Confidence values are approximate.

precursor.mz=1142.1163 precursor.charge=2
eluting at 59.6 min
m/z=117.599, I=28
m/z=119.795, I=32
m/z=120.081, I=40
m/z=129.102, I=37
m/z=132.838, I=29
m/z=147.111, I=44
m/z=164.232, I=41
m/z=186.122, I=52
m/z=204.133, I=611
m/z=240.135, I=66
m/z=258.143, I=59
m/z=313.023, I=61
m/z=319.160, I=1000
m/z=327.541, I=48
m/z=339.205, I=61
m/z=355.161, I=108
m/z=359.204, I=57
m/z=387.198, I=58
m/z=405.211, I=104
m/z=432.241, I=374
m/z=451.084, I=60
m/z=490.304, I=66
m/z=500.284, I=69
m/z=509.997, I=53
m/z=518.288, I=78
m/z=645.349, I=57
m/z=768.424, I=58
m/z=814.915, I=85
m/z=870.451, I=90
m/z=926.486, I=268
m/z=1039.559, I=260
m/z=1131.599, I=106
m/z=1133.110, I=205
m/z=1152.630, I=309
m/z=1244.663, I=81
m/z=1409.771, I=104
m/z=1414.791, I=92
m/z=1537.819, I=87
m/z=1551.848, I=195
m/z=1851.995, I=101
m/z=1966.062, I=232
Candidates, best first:
  GSLFLVDHGILSGIQTNVIN(deam)GK - firm
Chemical formula: C102H167N27O32
Theoretical neutral mass: 2282.2270 Da
Share of listed intensity explained: 81%
Bond coverage: 15 of 21
From protein: Polyunsaturated fatty acid lipoxygenase ALOX15B (ALOX15B, O15296)
Species: Homo sapiens
Order not fixed by the main ion series: G1-L3, V6-D7, S12-I14, N17-V18
Fragment matches:
| m/z | ion |
|---|---|
| 120.081 | immonium F |
| 129.102 | y1-H2O |
| 147.111 | y1 |
| 186.122 | y2-H2O |
| 204.133 | y2 |
| 240.135 | b3-H2O |
| 258.143 | b3 |
| 319.160 | y3 |
| 387.198 | b4-H2O |
| 405.211 | b4 |
| 432.241 | y4 |
| 490.304 | a5 |
| 500.284 | b5-H2O |
| 518.288 | b5 |
| 645.349 | y6 |
| 926.486 | b9 |
| 1039.559 | b10 |
| 1131.599 | y11 |
| 1133.110 | precursor-H2O++ |
| 1152.630 | b11 |
| 1244.663 | y12 |
| 1409.771 | b14 |
| 1414.791 | y14 |
| 1537.819 | b15 |
| 1551.848 | y15 |
| 1851.995 | b18 |

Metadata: Sample from Homo sapiens. The sample was digested using trypsin. The method of fragmentation was HCD.